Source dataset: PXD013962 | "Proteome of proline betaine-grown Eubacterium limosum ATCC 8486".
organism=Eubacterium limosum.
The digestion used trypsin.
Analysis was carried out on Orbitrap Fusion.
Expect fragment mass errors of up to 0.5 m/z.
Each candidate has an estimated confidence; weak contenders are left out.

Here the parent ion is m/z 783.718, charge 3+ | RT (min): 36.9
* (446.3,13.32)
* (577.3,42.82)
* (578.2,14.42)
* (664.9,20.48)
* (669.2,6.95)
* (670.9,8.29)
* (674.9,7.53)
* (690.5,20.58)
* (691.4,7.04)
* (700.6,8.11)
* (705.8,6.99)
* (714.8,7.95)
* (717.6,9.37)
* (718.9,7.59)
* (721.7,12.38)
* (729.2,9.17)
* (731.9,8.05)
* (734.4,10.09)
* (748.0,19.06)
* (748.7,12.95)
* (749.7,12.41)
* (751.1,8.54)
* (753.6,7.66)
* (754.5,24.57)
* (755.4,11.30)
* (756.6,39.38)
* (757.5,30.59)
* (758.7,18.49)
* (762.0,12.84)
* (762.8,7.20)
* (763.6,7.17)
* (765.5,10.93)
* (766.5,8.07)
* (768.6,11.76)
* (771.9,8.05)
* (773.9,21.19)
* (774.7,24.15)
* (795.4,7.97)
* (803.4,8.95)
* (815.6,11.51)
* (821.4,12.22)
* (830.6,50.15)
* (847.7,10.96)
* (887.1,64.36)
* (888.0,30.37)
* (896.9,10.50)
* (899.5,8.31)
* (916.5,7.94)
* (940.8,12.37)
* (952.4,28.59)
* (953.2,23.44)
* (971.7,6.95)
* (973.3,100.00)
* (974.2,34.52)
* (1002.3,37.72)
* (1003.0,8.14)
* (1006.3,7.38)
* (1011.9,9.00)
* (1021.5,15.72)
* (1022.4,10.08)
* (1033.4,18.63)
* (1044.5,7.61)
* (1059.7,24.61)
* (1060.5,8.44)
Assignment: N(deam)HVLSPDGEAPGEEIILMVDGR [strong]
Modifications: deamidation on N1 | Monoisotopic mass: 2348.1318 Da | Share of listed intensity explained: 39% | Species: Eubacterium limosum | Order taken from the database: N1-G8, P11-E14, G21-R22
Explained peaks: b17(2+) (887.1); b16(2+) (830.6); y5 (577.3); b19(2+) (1002.3); b18(2+) (952.4); b20(2+) (1059.7); b15(2+) (773.9); y6 (690.5); y12(2+) (664.9); b10 (1021.5); y5 iso1 (578.2); y4 (446.3); b8 (821.4); b10 iso1 (1022.4); b14(2+) (717.6); y7 (803.4); y17(2+) or y8-17 (899.5); y13(2+) (700.6); y8 (916.5); y6 iso1 (691.4)